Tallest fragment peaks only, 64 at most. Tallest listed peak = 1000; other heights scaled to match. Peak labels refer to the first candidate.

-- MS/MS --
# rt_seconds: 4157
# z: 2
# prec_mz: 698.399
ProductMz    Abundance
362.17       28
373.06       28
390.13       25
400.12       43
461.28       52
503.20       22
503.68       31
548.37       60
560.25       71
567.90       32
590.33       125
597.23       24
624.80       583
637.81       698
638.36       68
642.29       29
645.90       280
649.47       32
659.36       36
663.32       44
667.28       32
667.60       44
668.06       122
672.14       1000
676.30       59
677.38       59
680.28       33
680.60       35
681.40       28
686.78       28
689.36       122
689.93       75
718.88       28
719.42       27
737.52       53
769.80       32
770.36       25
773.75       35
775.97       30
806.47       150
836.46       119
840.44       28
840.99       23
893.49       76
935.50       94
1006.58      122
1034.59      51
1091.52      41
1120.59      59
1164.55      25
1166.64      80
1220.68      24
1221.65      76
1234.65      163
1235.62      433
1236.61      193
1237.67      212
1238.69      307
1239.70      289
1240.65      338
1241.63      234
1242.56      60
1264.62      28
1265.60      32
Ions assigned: 362.17 b1, 390.13 y3, 461.28 b2, 503.20 y4, 560.25 y5, 590.33 b3, 642.29 y6-NH3, 659.36 y6, 689.36 precursor-H2O²⁺, 719.42 b4-H2O, 737.52 b4, 806.47 y7, 836.46 b5, 893.49 b6, 935.50 y8, 1006.58 b7, 1034.59 y9, 1120.59 b8, 1221.65 b9
Proposed sequence: [+304.2071]-GVEFVGINTR
Certainty: 0.90
Modifications: a TMTpro tag on the N-terminus
Elemental formula: C56[13C]7H103N15[15N]2O18
Matched intensity: 18%
Bonds covered: 9 of 9
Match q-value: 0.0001
Protein's organism: Streptomyces formicae
Neutral mass: 1394.783 Da
Order not fixed by the main ion series: none

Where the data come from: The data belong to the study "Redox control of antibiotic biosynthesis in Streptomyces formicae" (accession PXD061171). In terms of species, the sample is from Streptomyces formicae. Conditions of this sample: material: whole-cell biomass; medium: SFM agar; time: 5 days growth. Protease used: trypsin. The mass spectrometer used was Orbitrap Eclipse, with CID as the fragmentation method. Fragment tolerance: 0.5 m/z.